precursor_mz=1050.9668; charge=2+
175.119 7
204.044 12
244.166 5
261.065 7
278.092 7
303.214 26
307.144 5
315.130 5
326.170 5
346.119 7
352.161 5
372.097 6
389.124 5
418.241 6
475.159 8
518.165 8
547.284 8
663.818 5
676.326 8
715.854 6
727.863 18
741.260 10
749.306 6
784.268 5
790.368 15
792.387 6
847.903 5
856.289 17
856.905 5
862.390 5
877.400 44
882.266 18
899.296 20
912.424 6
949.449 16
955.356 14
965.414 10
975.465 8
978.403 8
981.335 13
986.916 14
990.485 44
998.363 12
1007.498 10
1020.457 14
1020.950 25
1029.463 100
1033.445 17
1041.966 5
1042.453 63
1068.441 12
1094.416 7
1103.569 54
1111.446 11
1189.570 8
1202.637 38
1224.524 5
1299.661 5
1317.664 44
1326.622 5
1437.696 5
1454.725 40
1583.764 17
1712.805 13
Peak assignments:
precursor-NH3++ 1042.453
y9+ 1103.569
y11+ 1317.664
y8+ 990.485
y7+ 877.400
y12+ 1454.725
y10+ 1202.637
y2+ 303.214
b7+ 899.296
y12++ 727.863
b7-NH3+ 882.266
y13+ 1583.764
y16++ 949.449
y6+ 790.368
y14+ 1712.805
b8-NH3+ 981.335
b1+ 204.044
b8+ 998.363
b9+ 1111.446
y4+ 547.284
y5+ 676.326
b4+ 518.165
b2+ 261.065
b9-NH3+ 1094.416
y13++ 792.387
y15-NH3++ 912.424
y3+ 418.241
b3-NH3+ 372.097
y11-H2O+ 1299.661
b10+ 1224.524
y12-NH3+ 1437.696
y14++ 856.905
int. HDV 352.161
int. GQE 315.130
precursor-H2O++ 1041.966
y14-H2O++ 847.903
b3+ 389.124
b6+ 784.268
Candidate: [Carbamyl]-C[Carbamidomethyl]GQEEHDVLLSNEEDRK
How sure: 99%
Runners-up: none found
Molecular formula: C83H133N27O35S; Precursor mass error: +0.6 ppm; Cleavages seen: 15 of 16; From protein: Testin (TES, Q9UGI8); Protein positions: 46-62; Neutral mass: 2099.919 Da

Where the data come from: Sample source (organism): Homo sapiens. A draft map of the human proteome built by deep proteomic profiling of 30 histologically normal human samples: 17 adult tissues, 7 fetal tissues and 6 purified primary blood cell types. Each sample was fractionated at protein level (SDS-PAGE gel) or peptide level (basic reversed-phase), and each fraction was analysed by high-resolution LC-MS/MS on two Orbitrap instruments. Recorded for this sample: clinical group: histologically normal; time: adult; material: natural killer cells; extract: basic reversed-phase peptide fractionation; method: basic reversed-phase fractionation, LTQ Orbitrap Elite; fraction: 03. Proteins were cut into peptides with trypsin. Fragmented using HCD.